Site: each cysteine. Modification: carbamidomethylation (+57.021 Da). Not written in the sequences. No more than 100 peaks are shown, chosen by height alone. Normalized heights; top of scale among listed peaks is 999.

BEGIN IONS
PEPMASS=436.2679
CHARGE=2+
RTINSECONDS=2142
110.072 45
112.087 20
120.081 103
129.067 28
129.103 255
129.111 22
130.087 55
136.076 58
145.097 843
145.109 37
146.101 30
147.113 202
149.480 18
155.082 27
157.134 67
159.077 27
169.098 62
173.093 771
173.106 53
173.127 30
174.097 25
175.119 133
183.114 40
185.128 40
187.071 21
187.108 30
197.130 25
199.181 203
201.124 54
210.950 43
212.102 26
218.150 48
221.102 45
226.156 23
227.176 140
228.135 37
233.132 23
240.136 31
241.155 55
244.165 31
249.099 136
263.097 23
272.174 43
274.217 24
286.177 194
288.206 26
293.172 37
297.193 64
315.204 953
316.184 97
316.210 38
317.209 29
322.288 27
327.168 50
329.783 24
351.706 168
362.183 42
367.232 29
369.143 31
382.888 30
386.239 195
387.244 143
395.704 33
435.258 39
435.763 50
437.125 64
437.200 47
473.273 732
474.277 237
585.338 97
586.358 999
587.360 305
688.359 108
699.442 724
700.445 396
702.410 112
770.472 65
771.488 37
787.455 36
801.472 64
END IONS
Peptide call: TAILSAPAK (almost certain, 99%)
Calculated mass: 870.5175 Da
Precursor mass error: +4.3 ppm
Explained intensity: 76%
Bonds covered: 8 of 8
Protein: Guanylate-binding protein 6 (GBP6, Q6ZN66)
Neutral mass: 870.521 Da
Residues the ladder does not order: none
Matched peaks: 129.103: y1-H2O+; 130.087: y1-NH3+; 145.097: a2+; 146.101: a2+ 13C; 147.113: y1+; 155.082: b2-H2O+; 157.134: int(AI-CO); 159.077: int(SA); 169.098: int(AP); 173.093: b2+; 174.097: b2+ 13C; 185.128: int(AI); 199.181: int(IL-CO); 201.124: y2-NH3+; 218.150: y2+; 227.176: int(IL); 228.135: y5-H2O++; 240.136: int(APA); 286.177: b3+; 297.193: y3-H2O+; 315.204: y3+; 316.210: y3+ 13C; 327.168: int(SAPA); 386.239: y4+; 473.273: y5+; 474.277: y5+ 13C; 586.358: y6+; 587.360: y6+ 13C; 699.442: y7+; 700.445: y7+ 13C; 770.472: y8+

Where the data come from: The sample comes from Homo sapiens. The fragments were produced by HCD.